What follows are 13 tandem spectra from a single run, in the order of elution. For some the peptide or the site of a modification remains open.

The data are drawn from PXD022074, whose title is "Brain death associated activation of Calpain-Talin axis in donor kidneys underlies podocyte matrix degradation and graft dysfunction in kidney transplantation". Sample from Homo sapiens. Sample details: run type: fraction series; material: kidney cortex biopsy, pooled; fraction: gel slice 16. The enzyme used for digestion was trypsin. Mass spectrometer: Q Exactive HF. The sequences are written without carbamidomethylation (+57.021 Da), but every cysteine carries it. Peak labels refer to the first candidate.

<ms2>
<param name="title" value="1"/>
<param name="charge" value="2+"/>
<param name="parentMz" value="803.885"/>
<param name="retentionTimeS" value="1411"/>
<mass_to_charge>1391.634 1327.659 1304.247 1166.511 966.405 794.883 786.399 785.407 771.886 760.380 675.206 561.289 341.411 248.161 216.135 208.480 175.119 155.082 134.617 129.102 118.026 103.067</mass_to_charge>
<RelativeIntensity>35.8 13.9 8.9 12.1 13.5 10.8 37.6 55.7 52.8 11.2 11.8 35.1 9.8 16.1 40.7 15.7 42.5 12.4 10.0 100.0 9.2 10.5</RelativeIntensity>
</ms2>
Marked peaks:
248.161 y2
561.289 y5
966.405 y8
1166.511 y10
1391.634 y13
760.380 y14^2
216.135 b2
129.102 y1-H2O
771.886 prec-CH4SO^2
794.883 prec-H2O^2
Top hit: SKGPATVEEM(ox)PSETK - highly likely, 90%
Elemental formula: C66H111N17O27S
Theoretical neutral mass: 1605.7556 Da

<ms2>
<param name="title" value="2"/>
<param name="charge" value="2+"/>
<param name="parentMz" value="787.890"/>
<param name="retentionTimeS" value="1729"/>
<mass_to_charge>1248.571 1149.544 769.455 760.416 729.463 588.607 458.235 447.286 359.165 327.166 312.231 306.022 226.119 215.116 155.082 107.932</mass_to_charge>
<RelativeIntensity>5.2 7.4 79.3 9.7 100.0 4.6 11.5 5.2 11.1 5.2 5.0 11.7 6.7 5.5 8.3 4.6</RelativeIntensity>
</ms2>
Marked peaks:
447.286 y4
760.416 y7
1149.544 y10
155.082 b2
226.119 b3
327.166 b4
Top hit: GPATVEEMPSETKAK - highly likely, 90%
Elemental formula: C66H111N17O25S
Theoretical neutral mass: 1573.7658 Da

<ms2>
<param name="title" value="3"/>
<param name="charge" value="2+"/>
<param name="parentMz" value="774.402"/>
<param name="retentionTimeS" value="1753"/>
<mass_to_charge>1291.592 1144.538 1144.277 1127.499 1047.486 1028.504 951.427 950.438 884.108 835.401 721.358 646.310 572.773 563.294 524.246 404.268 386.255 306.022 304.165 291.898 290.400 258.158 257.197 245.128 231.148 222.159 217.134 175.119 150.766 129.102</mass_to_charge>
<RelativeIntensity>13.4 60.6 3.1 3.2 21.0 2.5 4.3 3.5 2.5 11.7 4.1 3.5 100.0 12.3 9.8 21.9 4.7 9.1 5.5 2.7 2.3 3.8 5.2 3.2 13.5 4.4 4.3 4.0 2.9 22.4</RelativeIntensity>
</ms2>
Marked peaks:
175.119 y1
563.294 y5
721.358 y7
835.401 y8
950.438 y9
1047.486 y10
524.246 y10^2
1144.538 y11
572.773 y11^2
1291.592 y12
646.310 y12^2
257.197 b2
404.268 b3
1127.499 y11-NH3
386.255 b3-H2O
217.134 int. FP-CO
245.128 int. FP
Top hit: KKFPPDNSAPYGAR - almost certain, 99%
Elemental formula: C70H106N20O20
Theoretical neutral mass: 1546.7892 Da

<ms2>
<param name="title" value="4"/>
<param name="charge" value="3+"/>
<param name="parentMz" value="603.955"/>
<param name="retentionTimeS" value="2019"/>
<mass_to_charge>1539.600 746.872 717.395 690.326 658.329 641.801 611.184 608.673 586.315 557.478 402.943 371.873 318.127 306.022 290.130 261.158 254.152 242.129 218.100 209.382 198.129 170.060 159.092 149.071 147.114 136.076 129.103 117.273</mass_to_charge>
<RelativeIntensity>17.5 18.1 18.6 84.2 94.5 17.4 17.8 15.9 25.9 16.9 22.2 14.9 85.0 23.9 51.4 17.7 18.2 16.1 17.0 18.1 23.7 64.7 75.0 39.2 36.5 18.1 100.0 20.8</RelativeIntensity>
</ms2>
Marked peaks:
147.114 y1
261.158 y2
641.801 y11^2
690.326 y12^2
746.872 y13^2
318.127 b2
129.103 y1-H2O
658.329 y12-CH4SO^2
290.130 a2
159.092 immonium W
Top hit: WMIPSEAKESM(ox)DKNK - highly likely, 90%
Elemental formula: C77H124N20O26S2
Theoretical neutral mass: 1808.8437 Da

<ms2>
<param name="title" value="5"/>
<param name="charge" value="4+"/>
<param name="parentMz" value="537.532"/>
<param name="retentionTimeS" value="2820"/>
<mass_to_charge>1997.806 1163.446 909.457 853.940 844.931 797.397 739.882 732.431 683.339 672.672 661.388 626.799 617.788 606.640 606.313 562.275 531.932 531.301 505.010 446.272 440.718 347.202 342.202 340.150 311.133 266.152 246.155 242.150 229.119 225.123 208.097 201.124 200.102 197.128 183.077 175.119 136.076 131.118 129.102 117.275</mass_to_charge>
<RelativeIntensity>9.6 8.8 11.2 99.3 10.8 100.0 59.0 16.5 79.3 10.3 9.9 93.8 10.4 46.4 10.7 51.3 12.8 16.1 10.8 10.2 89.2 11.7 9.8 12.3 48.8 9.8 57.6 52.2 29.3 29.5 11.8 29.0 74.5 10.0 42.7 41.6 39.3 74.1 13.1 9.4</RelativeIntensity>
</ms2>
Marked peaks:
175.119 y1
246.155 y2
531.301 y4
266.152 y4^2
440.718 y7^2
562.275 y9^2
626.799 y10^2
683.339 y11^2
739.882 y12^2
797.397 y13^2
531.932 y13^3
853.940 y14^2
242.150 b2
617.788 y10-H2O^2
844.931 y14-H2O^2
909.457 y15-NH3^2
225.123 b2-NH3
200.102 int. QA
201.124 int. LD-CO
229.119 int. LD
342.202 int. LDL
136.076 immonium Y
Top hit: LQAQLDLIEKDYADREAR - almost certain, 99%
Elemental formula: C92H151N27O32
Theoretical neutral mass: 2146.1018 Da

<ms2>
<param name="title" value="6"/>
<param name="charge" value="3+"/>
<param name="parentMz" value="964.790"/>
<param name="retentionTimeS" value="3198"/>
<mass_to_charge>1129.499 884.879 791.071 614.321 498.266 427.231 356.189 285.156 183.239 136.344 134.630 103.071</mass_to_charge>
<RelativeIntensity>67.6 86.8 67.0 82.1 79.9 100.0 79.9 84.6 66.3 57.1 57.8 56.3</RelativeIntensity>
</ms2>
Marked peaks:
614.321 y6
1129.499 y10
884.879 y15^2
285.156 b4
356.189 b5
427.231 b6
498.266 b7
Top hit: AAAAAAAAAGEAINPTYYDCHFAPEVGGR - highly likely, 90%
Elemental formula: C126H186N36O41S
Theoretical neutral mass: 2891.3297 Da

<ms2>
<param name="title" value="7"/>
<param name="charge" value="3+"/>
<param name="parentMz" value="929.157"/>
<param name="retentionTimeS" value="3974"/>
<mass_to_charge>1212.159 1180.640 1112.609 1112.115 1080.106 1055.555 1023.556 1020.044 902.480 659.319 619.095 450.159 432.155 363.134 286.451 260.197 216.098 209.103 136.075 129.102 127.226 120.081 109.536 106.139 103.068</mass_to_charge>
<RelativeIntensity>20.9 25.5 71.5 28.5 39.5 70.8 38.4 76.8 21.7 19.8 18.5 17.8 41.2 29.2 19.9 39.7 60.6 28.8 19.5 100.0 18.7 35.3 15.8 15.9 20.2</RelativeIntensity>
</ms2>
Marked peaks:
260.197 y2
1020.044 y19^2
1055.555 y20^2
1112.115 y21^2
1212.159 y23^2
216.098 b2
363.134 b3
450.159 b4
1080.106 y21-CH4SO^2
432.155 b4-H2O
659.319 b6-NH3
1112.609 y21^2 M+1
Top hit: NTM(ox)SLLAANNLLAGLRGEPM(ox)PSELKL - highly likely, 90%
Elemental formula: C119H205N33O39S2
Theoretical neutral mass: 2784.4514 Da

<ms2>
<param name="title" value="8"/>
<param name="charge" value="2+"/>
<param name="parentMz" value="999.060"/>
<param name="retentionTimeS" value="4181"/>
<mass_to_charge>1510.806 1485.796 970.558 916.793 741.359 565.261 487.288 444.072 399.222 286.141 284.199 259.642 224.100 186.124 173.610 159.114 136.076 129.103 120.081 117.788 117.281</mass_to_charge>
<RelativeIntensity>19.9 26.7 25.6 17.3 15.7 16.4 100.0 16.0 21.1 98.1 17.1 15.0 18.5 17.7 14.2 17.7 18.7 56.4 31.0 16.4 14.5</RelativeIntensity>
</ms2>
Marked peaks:
487.288 y5
970.558 y9
1485.796 y13
286.141 b3
399.222 b4
1510.806 b13
129.103 y1-H2O
Top hit: DGIILCELINKLQPGSVK - highly likely, 90%
Elemental formula: C88H153N23O27S
Theoretical neutral mass: 1996.1027 Da

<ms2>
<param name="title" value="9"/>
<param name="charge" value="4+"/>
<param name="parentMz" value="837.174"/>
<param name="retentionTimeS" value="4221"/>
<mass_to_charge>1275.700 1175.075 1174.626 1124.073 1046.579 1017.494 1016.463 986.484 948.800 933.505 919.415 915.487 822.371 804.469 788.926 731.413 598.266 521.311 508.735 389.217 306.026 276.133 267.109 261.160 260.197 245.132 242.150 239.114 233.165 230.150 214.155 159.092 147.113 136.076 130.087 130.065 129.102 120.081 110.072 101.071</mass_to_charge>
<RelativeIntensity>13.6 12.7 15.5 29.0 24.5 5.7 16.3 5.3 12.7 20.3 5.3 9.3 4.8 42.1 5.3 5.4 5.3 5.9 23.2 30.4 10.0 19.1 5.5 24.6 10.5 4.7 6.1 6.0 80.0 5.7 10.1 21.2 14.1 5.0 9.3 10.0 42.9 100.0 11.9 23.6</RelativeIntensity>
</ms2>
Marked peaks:
147.113 y1
260.197 y2
521.311 y4
804.469 y7
933.505 y8
1046.579 y9
731.413 y12^2
788.926 y13^2
1124.073 y19^2
948.800 y24^3
986.484 y25^3
261.160 b2
389.217 b3
129.102 y1-H2O
130.087 y1-NH3
915.487 y8-H2O
233.165 a2
214.155 int. QL-CO
230.150 int. TK
239.114 int. HT
242.150 int. QL
245.132 int. LM
267.109 int. EH
276.133 int. FQ
101.071 immonium Q
110.072 immonium H
120.081 immonium F
159.092 immonium W
Top hit: LFQLMVEHTPDEESIDWTKIEPSVNFLK - highly likely, 90%
Elemental formula: C153H233N35O47S
Theoretical neutral mass: 3344.6639 Da

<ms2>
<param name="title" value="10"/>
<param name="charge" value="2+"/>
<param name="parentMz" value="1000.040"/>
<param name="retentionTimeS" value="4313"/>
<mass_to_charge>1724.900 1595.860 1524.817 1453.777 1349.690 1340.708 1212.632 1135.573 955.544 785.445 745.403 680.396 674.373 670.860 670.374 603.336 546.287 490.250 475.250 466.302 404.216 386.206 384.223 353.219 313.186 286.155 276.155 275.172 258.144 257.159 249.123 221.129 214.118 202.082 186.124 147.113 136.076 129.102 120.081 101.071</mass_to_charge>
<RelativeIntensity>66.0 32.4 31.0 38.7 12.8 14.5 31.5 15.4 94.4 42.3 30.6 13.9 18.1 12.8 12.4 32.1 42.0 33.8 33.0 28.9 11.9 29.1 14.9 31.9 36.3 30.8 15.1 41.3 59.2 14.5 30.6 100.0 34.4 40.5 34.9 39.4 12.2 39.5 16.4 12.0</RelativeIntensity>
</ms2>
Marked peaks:
147.113 y1
275.172 y2
404.216 y3
475.250 y4
546.287 y5
785.445 y14^2
202.082 b2
1340.708 b12
670.860 b12^2
1453.777 b13
1524.817 b14
1595.860 b15
1724.900 b16
129.102 y1-H2O
257.159 y2-H2O
258.144 y2-NH3
386.206 y3-H2O
313.186 int. QIA
384.223 int. QIAA
101.071 immonium Q
Top hit: SNIDALLSRLEQIAAEQK - highly likely, 90%
Elemental formula: C85H147N25O30
Theoretical neutral mass: 1998.0746 Da

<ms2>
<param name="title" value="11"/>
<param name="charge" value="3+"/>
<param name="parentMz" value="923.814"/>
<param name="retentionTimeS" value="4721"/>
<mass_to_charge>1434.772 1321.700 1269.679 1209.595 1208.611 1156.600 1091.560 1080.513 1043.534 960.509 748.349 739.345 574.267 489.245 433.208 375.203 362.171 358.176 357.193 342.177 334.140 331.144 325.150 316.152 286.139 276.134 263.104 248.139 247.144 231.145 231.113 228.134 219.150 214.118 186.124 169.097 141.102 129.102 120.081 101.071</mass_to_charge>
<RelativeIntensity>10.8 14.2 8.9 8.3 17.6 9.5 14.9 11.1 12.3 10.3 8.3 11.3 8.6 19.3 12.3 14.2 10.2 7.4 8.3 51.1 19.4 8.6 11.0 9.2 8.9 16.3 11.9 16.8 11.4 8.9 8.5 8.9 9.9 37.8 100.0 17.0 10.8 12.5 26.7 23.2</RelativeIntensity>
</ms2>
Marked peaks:
739.345 y6
1080.513 y9
1208.611 y10
1321.700 y11
1434.772 y12
960.509 y17^2
1091.560 y19^2
214.118 b2
342.177 b3
489.245 b4
325.150 b3-NH3
186.124 a2
219.150 int. FV-CO
228.134 int. VQ
247.144 int. FV
248.139 int. QF-CO
263.104 int. FD
276.134 int. QF
286.139 int. DAV
316.152 int. VTD
331.144 int. CGL
334.140 int. FDA
362.171 int. VFD
375.203 int. VQF
433.208 int. VFDA
101.071 immonium Q
120.081 immonium F
Top hit: NVQFVFDAVTDVIIKNNLKDCGLF - highly likely, 90%
Elemental formula: C126H197N31O37S
Theoretical neutral mass: 2768.4207 Da

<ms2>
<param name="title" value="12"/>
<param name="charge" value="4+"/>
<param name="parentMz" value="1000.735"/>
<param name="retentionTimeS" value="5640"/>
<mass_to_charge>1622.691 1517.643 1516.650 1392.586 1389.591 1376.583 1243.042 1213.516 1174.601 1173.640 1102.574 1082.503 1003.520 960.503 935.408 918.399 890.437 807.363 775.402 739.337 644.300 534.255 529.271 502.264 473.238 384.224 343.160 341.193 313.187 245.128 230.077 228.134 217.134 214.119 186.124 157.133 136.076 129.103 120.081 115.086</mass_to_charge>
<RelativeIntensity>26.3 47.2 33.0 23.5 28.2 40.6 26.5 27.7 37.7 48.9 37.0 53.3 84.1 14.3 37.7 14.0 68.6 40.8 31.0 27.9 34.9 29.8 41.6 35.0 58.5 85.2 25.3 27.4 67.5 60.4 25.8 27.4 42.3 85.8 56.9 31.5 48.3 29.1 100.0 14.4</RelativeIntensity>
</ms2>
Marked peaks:
341.193 y3
529.271 y5
644.300 y6
807.363 y7
935.408 y8
1082.503 y9
1213.516 y10
1376.583 y11
1622.691 y13
1243.042 y20^2
775.402 b8
890.437 b9
1003.520 b10
502.264 b10^2
1102.574 b11
1173.640 b12
129.103 y1-H2O
186.124 y2-H2O
918.399 y8-NH3
115.086 a2
217.134 int. PF-CO
228.134 int. IN
230.077 int. ND
245.128 int. PF
343.160 int. IND
473.238 int. DPFI
120.081 immonium F
136.076 immonium Y
Top hit: AAFNSGKVDIVAINDPFIDLNYM(ox)VYMFQYDSTHGK - more likely than not, 80%; else AAFNSGKVDIVAINDPFIDLNYMVYM(ox)FQYDSTHGK - less likely, 10%
The doubt is over which residue is modified.

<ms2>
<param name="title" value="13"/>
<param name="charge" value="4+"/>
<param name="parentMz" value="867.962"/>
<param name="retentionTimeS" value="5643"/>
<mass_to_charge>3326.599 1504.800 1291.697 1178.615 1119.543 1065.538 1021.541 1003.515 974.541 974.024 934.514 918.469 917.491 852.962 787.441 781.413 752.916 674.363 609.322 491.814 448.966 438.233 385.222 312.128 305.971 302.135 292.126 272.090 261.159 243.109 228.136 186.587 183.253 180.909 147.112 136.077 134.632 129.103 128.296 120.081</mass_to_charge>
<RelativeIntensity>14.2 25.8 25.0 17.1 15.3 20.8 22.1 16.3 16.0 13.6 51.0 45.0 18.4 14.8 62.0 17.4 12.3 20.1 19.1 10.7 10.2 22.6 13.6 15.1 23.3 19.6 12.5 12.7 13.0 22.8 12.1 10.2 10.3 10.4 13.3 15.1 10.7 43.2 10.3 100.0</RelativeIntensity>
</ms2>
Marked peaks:
147.112 y1
438.233 y3
781.413 y6
918.469 y7
1065.538 y8
1178.615 y9
1291.697 y10
1504.800 y13
752.916 y13^2
852.962 y15^2
974.024 y17^2
674.363 b5
787.441 b6
934.514 b7
1021.541 b8
129.103 y1-H2O
385.222 b6-H2O^2
917.491 b7-NH3
609.322 b10-H2O^2
228.136 int. IN
243.109 int. NQ
261.159 int. LF
292.126 int. YQ
302.135 int. SVD
120.081 immonium F
136.077 immonium Y
Top hit: QFREILFSVDSSINQSIGGVILFHETLYQK - highly likely, 90%
Elemental formula: C159H246N40O47
Theoretical neutral mass: 3467.8089 Da